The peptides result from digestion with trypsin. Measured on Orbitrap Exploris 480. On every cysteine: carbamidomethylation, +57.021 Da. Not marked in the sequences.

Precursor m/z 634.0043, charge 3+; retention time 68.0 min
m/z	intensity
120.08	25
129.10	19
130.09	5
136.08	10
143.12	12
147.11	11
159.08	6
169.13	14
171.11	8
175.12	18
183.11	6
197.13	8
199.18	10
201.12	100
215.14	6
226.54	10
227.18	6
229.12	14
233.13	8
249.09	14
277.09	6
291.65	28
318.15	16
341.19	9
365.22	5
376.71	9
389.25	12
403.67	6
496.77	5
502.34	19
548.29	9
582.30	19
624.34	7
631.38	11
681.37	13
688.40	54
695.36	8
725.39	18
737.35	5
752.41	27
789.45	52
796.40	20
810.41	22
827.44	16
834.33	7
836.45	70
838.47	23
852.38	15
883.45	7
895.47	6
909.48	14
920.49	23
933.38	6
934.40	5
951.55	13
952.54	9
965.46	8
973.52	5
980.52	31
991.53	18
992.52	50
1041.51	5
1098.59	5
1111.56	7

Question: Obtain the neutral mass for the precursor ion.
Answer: That works out to 1898.991 Da: (m/z − 1.00728) × 3.

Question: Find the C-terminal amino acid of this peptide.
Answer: That is arginine (R).

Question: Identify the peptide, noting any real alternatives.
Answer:
- DIPVRNDVAMTGEITLR: 0.99

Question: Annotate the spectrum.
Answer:
201.12,a2
836.45,y15^2
688.40,y6
789.45,y7
980.52,b9
920.49,y8
810.41,b7
502.34,y4
582.30,PVRND internal
991.53,y9
175.12,y1
827.44,y15-H2O^2
229.12,b2
909.48,b8
169.13,PV-CO internal
681.37,PVRNDV internal
143.12,VA-CO internal
389.25,y3
631.38,y5
197.13,PV internal
171.11,VA internal
1111.56,b10
215.14,IT internal
159.08,TG internal
973.52,y9-H2O
Probable co-eluting peptide: ICM[Oxidation]HEFVIDNEEFAK/3 at m/z 633.29, with y1 147.11, y3 365.22, y6 737.35, b6 834.33, y7 852.38, y8 965.46